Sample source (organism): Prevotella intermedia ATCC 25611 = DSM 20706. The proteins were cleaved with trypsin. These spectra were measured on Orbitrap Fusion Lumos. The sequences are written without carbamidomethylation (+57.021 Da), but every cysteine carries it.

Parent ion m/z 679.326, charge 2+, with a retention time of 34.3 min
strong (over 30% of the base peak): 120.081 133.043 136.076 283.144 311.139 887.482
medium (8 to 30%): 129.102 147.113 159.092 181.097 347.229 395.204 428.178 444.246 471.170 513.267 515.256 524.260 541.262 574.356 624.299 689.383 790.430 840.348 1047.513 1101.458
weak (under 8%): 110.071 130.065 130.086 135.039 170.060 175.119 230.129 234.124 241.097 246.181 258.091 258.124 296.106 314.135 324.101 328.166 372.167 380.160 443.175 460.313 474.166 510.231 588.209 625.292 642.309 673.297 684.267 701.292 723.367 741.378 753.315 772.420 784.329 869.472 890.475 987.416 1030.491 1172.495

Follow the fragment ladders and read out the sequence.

With a charge of 2+, the precursor at m/z 679.326 amounts to 1356.637 Da as a neutral molecule.

y-ion series, C-terminus onward, starting at 19.018 (water plus a proton):
y1 147.113: +128.095 = K
y2 246.181: +99.068 = V
y3 347.229: +101.048 = T
y4 460.313: +113.084 = L/I
y5 574.356: +114.043 = N
y6 689.383: +115.027 = D
y7 790.430: +101.047 = T
y8 887.482: +97.052 = P
y9 1047.513: +160.031 = C(+57.02)
Last y ion to whole peptide (MH+): 310.13 = a gap, perhaps F + Y

b series | from N-terminus | start H+ (1.007):
b2 311.139: +310.132 = a gap, perhaps F + Y
b3 471.170: +160.031 = C(+57.02)

That gives <gap 310.132>CPTDNLTVK; these steps do not settle the rest. Read L as L or I.

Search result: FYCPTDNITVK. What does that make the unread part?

Gap 310.132 -> FY (310.132)
Whole peptide: calculated 1356.638 Da, measured 1356.637.

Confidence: confident
Peak assignments:
120.081: F immonium
129.102: y(1)-H2O
130.086: y(1)-NH3
133.043: C(cam) immonium
136.076: Y immonium
147.113: y(1)
246.181: y(2)
258.091: CP internal
283.144: a(2)
296.106: YC-CO internal
311.139: b(2)
314.135: PTD internal
324.101: YC internal
347.229: y(3)
428.178: PTDN internal
443.175: a(3)
444.246: y(8)++
460.313: y(4)
471.170: b(3)
474.166: CPTD internal
515.256: y(9)-H2O++
524.260: y(9)++
541.262: PTDNI internal
574.356: y(5)
642.309: PTDNIT internal
689.383: y(6)
772.420: y(7)-H2O
790.430: y(7)
869.472: y(8)-H2O
887.482: y(8)
1030.491: y(9)-NH3
1047.513: y(9)
Looks chimeric with: WANFSNEDYGR, 2+, precursor 679.79. Ions: y(1) 175.119, b(2) 258.124, b(3) 372.167, y(3) 395.204, y(4) 510.231, y(6) 753.315, y(7) 840.348, y(8) 987.416, y(9) 1101.458, y(10) 1172.495